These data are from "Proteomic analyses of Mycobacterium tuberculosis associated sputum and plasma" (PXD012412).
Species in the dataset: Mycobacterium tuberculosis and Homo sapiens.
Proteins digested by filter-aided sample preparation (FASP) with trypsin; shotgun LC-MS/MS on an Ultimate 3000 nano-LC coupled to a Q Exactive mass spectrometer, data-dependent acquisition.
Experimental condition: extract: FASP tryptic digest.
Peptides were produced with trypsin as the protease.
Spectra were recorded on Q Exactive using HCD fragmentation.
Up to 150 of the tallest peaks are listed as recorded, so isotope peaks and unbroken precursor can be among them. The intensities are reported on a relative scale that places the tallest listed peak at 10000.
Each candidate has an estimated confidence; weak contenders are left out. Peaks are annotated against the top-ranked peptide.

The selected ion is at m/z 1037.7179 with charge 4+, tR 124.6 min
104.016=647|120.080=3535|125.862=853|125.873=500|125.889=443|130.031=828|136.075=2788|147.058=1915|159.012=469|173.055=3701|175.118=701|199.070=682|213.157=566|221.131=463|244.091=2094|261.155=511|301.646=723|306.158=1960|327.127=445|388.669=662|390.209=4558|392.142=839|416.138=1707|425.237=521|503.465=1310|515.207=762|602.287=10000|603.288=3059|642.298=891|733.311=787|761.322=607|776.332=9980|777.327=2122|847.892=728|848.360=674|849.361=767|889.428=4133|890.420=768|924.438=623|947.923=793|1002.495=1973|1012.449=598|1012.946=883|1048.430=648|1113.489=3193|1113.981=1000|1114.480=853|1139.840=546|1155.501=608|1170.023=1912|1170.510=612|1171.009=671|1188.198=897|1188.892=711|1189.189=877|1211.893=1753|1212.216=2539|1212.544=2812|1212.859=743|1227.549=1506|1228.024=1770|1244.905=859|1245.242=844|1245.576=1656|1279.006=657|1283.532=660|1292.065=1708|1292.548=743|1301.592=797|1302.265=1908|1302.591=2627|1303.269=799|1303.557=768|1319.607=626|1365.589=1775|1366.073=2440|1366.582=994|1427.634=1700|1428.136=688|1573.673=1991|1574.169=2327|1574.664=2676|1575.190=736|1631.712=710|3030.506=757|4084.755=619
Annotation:
175.118	y1
390.209	y3
602.287	y5
301.646	y5^2
776.332	y6
388.669	y6^2
889.428	y7
947.923	y15^2
1012.449	y16^2
1113.489	y18^2
1170.023	y19^2
1292.065	y21^2
1365.589	y22^2
1188.198	y29^3
1211.893	y30^3
1244.905	y31^3
1302.265	y33^3
173.055	b2
244.091	b3
416.138	b5
515.207	b6
733.311	b8
1002.495	b10
1319.607	b13
847.892	b16^2
1227.549	b23^2
1427.634	b26^2
1573.673	b28^2
761.322	y12-17^2
1283.532	y21-17^2
1301.592	b13-18
327.127	internal-PDN
392.142	internal-FED
120.080	Imm-F
136.075	Imm-Y
603.288	y5 M+1
1012.946	y16^2 M+1
1113.981	y18^2 M+1
1114.480	y18^2 M+2
1245.242	y31^3 M+1
1245.576	y31^3 M+2
1302.591	y33^3 M+1
1428.136	b26^2 M+1
1574.169	b28^2 M+1
1574.664	b28^2 M+2
Shortlist:
#1 DGAGDVAFIRESTVFEDLSDEAERDEYELLC[Propionamide]PDNTR, 0.90
PTMs: propionamide on C31
Molecular formula: C175H267N47O68S
Precursor neutral mass: 4146.842 Da